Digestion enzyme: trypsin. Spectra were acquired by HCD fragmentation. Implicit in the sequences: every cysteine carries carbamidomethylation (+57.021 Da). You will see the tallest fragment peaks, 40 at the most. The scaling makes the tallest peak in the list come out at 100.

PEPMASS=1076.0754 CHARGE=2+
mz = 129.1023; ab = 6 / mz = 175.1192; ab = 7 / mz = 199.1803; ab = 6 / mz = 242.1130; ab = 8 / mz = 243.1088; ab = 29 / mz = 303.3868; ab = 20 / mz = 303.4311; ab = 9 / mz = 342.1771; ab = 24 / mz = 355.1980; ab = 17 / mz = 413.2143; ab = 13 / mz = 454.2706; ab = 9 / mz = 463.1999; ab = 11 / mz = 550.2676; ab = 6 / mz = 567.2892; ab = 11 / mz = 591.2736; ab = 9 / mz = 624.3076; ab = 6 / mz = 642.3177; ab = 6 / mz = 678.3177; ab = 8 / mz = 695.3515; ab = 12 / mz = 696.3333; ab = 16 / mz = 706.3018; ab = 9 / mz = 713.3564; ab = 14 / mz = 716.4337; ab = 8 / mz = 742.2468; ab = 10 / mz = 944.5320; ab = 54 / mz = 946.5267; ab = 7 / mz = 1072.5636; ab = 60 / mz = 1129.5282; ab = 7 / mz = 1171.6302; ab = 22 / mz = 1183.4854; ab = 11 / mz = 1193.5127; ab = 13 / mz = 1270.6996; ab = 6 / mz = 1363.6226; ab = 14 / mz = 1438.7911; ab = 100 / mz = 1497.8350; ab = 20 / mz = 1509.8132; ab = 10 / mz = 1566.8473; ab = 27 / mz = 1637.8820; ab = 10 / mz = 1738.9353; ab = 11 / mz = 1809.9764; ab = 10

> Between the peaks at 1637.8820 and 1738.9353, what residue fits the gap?
Measured gap 101.0533 versus residue mass 101.0477: a match to threonine (T).

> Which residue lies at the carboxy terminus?
Lysine (K).

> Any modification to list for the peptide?
Nope.

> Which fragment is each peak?
y1-H2O = 129.1023, PSG internal = 242.1130, b2 = 243.1088, b3 = 342.1771, b4 = 413.2143, b6-H2O = 567.2892, b7-H2O = 624.3076, b7 = 642.3177, b8-H2O = 695.3515, b8-NH3 = 696.3333, b8 = 713.3564, y7 = 716.4337, y11 = 1072.5636, y12 = 1171.6302, y13 = 1270.6996, y15 = 1438.7911, y17 = 1566.8473, y18 = 1637.8820, y19 = 1738.9353, y20 = 1809.9764

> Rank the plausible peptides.
NQVATAGAPAVVPSGDKIGEAAK, secure, 99%

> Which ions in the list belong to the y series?
y7, y11, y12, y13, y15, y17, y18, y19 and y20.

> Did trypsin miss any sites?
The enzyme failed to cut after K17, giving a count of 1.